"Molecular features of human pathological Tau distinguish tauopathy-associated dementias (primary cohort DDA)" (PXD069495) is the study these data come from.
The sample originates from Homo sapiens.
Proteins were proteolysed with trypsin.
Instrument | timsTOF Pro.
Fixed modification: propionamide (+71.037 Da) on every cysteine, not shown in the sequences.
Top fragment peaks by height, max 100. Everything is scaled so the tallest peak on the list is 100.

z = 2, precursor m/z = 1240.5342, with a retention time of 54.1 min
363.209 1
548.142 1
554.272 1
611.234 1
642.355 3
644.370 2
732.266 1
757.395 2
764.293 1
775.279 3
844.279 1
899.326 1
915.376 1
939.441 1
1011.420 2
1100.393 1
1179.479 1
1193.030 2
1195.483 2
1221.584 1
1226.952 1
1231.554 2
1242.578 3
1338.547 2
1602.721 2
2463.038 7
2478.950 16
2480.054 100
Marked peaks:
642.355,y(5)
757.395,y(6)
899.326,b(9)-NH3
1231.554,precursor-H2O²⁺
2480.054,precursor
Sequences that fit: {"SVAENDENGQAENFSMDPQLER": "tentative, 60%"}
Observed mass: 2479.054 Da